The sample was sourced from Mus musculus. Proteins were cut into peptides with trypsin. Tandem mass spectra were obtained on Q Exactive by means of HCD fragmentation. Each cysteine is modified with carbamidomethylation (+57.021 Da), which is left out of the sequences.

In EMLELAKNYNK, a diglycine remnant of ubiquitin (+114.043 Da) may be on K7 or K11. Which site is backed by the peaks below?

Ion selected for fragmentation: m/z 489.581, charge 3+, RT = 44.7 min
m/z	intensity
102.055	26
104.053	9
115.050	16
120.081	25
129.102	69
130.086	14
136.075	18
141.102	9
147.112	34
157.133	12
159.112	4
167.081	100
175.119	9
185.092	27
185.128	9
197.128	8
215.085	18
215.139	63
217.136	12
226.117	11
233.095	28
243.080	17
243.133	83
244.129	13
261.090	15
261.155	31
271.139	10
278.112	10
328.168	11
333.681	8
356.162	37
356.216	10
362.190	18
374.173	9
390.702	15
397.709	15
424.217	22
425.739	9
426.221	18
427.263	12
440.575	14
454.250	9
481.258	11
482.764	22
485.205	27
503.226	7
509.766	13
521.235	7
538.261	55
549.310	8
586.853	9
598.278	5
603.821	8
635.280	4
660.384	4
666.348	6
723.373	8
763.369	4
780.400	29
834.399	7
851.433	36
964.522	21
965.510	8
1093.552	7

The site that agrees with y1 at 147.112 and y3 at 424.217 is K7 and not K11. The location is K7: EMLELAK[+114.0429]NYNK.

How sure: firm
Identified fragments:
y1: 147.112
y2: 261.155
y3: 424.217
y4: 538.261
y5: 780.400
y5++: 390.702
y6: 851.433
y6++: 426.221
y7: 964.522
y7++: 482.764
y8: 1093.552
y9++: 603.821
b2: 261.090
b3: 374.173
y1-H2O: 129.102
y1-NH3: 130.086
y2-NH3: 244.129
y4-NH3: 521.235
y5-NH3: 763.369
y6-NH3: 834.399
b2-H2O: 243.080
b3-H2O: 356.162
b4-H2O: 485.205
a1: 102.055
a2: 233.095
LA-CO internal: 157.133
LA internal: 185.128
LE-CO internal: 215.139
LE internal: 243.133
NY internal: 278.112
LEL internal: 356.216
LAK[+114.0429] internal: 427.263
imm(M): 104.053
imm(Y): 136.075